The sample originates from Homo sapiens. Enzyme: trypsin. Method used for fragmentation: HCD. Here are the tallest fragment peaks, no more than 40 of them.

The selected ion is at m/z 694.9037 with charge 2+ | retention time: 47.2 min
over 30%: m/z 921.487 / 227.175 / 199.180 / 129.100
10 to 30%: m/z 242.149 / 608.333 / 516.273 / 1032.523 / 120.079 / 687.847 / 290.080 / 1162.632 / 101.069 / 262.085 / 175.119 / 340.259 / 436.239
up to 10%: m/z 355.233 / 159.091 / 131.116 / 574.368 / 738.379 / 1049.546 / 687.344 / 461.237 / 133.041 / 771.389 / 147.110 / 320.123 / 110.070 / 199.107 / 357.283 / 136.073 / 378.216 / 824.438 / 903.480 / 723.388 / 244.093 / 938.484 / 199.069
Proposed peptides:
1. ILLQPTSSISTTK 0.99
Formula: C61H109N15O21
Calculated monoisotopic mass: 1387.7922 Da
Mass error: +0.4 ppm
Share of listed intensity explained: 60%
Species: Homo sapiens
Residues whose order the peaks leave open: S7-I9, S10-T12
Marked peaks: 101.069 [imm Q] | 147.110 [y1] | 199.107 [internal PT] | 199.180 [a2] | 227.175 [b2] | 242.149 [internal LQ] | 340.259 [b3] | 355.233 [internal LLQ] | 436.239 [y4] | 516.273 [y10-H2O²⁺] | 723.388 [y7] | 824.438 [y8] | 903.480 [y9-H2O] | 921.487 [y9] | 1032.523 [y10-NH3] | 1049.546 [y10] | 1162.632 [y11]